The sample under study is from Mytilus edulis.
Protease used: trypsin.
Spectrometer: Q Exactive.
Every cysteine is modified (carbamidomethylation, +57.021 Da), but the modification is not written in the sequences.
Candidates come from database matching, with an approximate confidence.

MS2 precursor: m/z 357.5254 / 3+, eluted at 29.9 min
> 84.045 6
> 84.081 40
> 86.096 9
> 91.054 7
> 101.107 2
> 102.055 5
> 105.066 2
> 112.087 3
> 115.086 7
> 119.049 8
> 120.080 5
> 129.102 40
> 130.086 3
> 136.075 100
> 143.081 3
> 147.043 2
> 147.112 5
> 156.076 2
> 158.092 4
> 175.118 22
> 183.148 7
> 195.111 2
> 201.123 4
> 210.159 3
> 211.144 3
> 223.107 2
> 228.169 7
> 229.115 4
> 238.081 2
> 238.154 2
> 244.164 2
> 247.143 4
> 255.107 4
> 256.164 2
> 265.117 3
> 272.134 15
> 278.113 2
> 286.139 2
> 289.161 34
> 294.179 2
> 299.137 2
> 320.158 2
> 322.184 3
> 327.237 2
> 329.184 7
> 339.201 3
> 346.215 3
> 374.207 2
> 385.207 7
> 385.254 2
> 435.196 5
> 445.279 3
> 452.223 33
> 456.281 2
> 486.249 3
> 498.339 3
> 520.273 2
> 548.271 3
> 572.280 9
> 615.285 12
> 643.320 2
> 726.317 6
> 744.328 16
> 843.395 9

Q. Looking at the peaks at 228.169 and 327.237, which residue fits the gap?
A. The step is 99.068; valine (V) has residue mass 99.068 and matches it.

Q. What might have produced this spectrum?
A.
* VKVEYYNR	99%

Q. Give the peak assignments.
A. {"y1": 175.118, "y2": 289.161, "y3": 452.223, "y4": 615.285, "y5": 744.328, "y6": 843.395, "y7 2+": 486.249, "b2": 228.169, "b3": 327.237, "b4": 456.281, "y1-NH3": 158.092, "y2-NH3": 272.134, "y3-NH3": 435.196, "y5-H2O": 726.317, "b2-H2O": 210.159, "b2-NH3": 211.144, "int(VE-CO)": 201.123, "int(VE)": 229.115, "int(YN)": 278.113, "int(KVEY)": 520.273, "imm(E-H2O)": 84.045, "imm(K-NH3)": 84.081, "imm(K)": 101.107, "imm(E)": 102.055, "imm(R-NH3)": 112.087, "imm(Y)": 136.075}

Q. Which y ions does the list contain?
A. y1, y2, y3, y4, y5, y6 and y7.

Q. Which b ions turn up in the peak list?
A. b2, b3 and b4.